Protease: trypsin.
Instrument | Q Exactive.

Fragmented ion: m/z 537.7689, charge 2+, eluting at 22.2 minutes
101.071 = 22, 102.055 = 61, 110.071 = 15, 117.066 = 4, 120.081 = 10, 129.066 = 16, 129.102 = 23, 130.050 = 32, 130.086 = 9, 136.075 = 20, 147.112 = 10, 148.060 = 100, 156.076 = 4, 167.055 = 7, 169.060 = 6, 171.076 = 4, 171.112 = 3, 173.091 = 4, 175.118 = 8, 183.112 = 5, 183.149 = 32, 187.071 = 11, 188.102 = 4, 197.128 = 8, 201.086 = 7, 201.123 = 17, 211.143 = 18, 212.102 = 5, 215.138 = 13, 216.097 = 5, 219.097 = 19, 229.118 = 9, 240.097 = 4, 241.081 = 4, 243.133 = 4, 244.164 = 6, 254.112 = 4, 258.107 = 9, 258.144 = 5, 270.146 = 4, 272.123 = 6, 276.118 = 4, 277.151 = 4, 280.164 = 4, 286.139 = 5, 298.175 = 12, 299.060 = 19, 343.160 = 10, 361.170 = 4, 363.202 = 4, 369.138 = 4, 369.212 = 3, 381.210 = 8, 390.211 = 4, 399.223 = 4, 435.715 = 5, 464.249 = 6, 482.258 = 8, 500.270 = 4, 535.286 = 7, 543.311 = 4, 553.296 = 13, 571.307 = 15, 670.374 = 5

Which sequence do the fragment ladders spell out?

The precursor m/z of 537.7689 at charge 2+ translates to a neutral mass of 1073.523 Da.

In the y series, reading runs from the C-terminus and begins at water plus a proton (19.018):
y1 148.060: +129.042 = E
y2 219.097: +71.037 = A
y3 276.118: +57.021 = G
From the final y ion to the full peptide (MH+): 798.41 = a gap of unknown composition

b series, N-terminal end first, starting from the mass of a proton (1.007):
b2 211.143: +210.136 = perhaps L/I + P (order unknown)
b3 298.175: +87.032 = S
b4 399.223: +101.048 = T
b5 500.270: +101.047 = T
b6 571.307: +71.037 = A
b7 670.374: +99.067 = V

From b 670.374, y 276.118 and the neutral mass: 129.05 = E

Result: <gap 210.136>STTAVEGAE, incomplete where a mass is shown.

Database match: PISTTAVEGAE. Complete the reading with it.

210.136 = PI (calculated 210.137)
Peptide mass: 1073.524 Da (calculated).

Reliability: very high
Assignments: 148.060: y1, 102.055: imm(E), 130.050: y1-H2O, 183.149: a2, 101.071: internal GA-CO, 219.097: y2, 211.143: b2, 201.123: internal IS, 129.066: internal GA, 571.307: b6, 553.296: b6-H2O, 298.175: b3, 187.071: internal EG, 258.107: y3-H2O, 229.118: internal VE, 482.258: b5-H2O, 381.210: b4-H2O, 201.086: y2-H2O, 169.060: internal EG-H2O, 670.374: b7, 183.112: internal IS-H2O, 286.139: internal VEG, 280.164: b3-H2O, 173.091: internal TA, 276.118: y3, 500.270: b5, 543.311: a6, 399.223: b4, 361.170: internal STTA, 171.112: internal AV